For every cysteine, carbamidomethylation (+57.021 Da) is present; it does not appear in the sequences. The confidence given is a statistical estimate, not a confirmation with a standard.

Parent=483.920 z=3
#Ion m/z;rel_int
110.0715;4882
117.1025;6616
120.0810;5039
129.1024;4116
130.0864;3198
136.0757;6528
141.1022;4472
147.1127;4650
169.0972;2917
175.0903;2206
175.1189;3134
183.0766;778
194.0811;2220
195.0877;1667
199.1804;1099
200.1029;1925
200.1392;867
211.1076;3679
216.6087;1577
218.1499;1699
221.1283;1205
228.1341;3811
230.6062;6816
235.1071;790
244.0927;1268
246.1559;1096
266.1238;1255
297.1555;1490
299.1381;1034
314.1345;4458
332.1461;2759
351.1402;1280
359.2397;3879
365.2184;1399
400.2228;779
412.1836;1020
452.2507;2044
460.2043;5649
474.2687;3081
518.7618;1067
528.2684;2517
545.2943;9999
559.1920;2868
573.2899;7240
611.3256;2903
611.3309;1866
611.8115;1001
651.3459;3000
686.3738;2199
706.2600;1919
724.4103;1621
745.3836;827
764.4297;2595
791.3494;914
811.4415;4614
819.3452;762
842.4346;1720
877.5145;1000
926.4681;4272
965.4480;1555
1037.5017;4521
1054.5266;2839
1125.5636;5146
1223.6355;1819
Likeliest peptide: VQPAQDSLHDIAR
P(correct): 99%
Mods: none
Theoretical neutral mass: 1448.7372 Da
Share of listed intensity explained: 31%
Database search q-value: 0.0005
Organism: Spodoptera frugiperda
Measured neutral mass: 1448.738 Da
Peak identities:
- 110.0715: imm(H)
- 175.1189: y1
- 200.1392: a2
- 211.1076: b2-NH3
- 228.1341: b2
- 246.1559: y2
- 297.1555: internal QPA
- 359.2397: y3
- 412.1836: internal PAQD
- 474.2687: y4
- 518.7618: y9-H2O²⁺
- 611.3256: y5
- 611.8115: y11²⁺
- 724.4103: y6
- 811.4415: y7
- 926.4681: y8
- 1037.5017: y9-NH3
- 1054.5266: y9
- 1125.5636: y10

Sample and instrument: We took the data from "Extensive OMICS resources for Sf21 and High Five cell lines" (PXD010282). Organisms in this study: Spodoptera frugiperda and Trichoplusia ni. Sample details: strain: Sf21; material: cells; extract: tryptic peptides, high pH reversed-phase prefractionated; method: MaxQuant Andromeda peak list, HCD FTMS. Protease: trypsin. The peak lists were processed by MaxQuant, which moves fragments of known charge to their 1+ m/z.